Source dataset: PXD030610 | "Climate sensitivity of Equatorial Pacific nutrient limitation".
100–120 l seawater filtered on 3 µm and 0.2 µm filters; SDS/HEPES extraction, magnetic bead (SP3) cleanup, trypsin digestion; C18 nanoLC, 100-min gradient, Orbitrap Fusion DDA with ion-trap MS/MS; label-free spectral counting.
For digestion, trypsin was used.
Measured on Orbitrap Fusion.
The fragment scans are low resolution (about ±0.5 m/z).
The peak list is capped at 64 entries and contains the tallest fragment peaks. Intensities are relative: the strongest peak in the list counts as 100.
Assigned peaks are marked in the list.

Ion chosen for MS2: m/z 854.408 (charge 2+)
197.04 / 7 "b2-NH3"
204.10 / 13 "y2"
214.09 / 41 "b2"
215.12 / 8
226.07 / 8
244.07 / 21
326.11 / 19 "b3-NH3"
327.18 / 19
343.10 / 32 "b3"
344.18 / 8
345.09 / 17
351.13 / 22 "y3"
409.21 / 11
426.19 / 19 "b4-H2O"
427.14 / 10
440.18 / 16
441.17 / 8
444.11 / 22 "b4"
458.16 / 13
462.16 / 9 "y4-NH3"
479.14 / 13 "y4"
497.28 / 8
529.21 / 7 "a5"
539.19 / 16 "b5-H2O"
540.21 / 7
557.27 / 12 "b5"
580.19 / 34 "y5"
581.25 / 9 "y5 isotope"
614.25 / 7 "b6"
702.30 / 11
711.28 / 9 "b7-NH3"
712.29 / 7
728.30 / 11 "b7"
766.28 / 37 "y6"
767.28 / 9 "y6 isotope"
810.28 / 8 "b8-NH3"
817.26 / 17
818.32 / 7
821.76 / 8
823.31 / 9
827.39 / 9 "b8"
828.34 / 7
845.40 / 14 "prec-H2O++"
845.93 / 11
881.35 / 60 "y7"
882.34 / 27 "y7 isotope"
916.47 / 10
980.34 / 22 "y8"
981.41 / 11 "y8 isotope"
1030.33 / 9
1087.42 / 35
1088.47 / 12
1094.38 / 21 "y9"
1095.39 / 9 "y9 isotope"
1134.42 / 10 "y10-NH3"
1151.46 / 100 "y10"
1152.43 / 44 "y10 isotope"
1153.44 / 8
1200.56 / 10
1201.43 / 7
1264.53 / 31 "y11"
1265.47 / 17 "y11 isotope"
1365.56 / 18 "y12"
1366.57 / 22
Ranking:
  VNETLGNVDWTQM(+15.99)GK | very high, 99%
Modifications: oxidation on M13 | Formula: C72H114N20O26S | Calculated mass: 1706.7934 Da | Intensity explained: 68% | Bonds covered: 12 of 14 | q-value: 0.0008 | Neutral mass: 1706.801 Da